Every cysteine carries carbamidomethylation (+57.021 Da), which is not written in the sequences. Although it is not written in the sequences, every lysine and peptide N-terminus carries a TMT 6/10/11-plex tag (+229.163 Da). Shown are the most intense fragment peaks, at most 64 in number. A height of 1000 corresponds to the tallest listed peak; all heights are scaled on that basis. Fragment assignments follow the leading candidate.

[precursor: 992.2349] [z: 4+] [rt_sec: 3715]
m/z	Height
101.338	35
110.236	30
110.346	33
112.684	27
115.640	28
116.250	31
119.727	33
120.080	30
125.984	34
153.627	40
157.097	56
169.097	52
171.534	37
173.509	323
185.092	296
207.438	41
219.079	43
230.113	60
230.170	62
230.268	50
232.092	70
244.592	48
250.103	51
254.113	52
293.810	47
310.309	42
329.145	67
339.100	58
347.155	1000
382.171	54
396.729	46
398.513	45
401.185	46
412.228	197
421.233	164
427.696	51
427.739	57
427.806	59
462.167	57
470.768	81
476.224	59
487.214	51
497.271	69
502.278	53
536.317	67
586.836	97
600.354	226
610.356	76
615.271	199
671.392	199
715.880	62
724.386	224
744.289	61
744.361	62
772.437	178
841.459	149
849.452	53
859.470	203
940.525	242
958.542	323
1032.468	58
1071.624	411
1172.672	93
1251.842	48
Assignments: y3 +SGS at 250.10, y4 +P at 347.16, b4 at 600.35, b5 +A at 671.39, b6 +T at 772.44, b7 +S at 859.47, b8 +V at 958.54, b9 +L at 1071.62, b10 +T at 1172.67, y3-H2O at 232.09, y4-H2O at 329.15, b7-H2O at 841.46, b8-H2O at 940.53, int PS-CO at 157.10, int PA at 169.10, int PS at 185.09, int M[Oxidation]A at 219.08, int TQ at 230.11, int QM[Oxidation]AD at 462.17, int PSSQS at 487.21, int PALSQ at 497.27, int PALSQI at 610.36, int PSSQSQ at 615.27, tag ion at 230.17
Best match: AEAVATSVLTQM[Oxidation]ADQSTEPALSQIVM[Oxidation]APSSQSQPSGS
Assignment confidence: 0.90
Alternatives: n/a
Modifications: oxidation on M12 and oxidation on M26
Calculated mass: 3964.9084 Da
Error: +0.5 ppm
Explained intensity: 61%
Backbone bonds with an ion: 9 of 36
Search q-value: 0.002
Source protein: Cyclic AMP-dependent transcription factor ATF-2 (ATF2, P15336)
Protein's organism: Homo sapiens
Residues the ladder does not order: A1-V4, Q11-Q33, S35-S37

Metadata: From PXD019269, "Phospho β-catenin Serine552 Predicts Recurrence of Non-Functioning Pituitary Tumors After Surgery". Origin (species): Homo sapiens. Sample conditions: material: pituitary tumour tissue; clinical group: non-functioning pituitary tumour; extract: TiO2 phosphopeptide enrichment; tmt channels: non-invasive/non-recurrent (126), invasive (127, 129), recurrent (130); fraction: bRPLC fraction 10. The enzyme used for digestion was trypsin. The mass spectrometer used was LTQ Orbitrap, with HCD as the fragmentation method.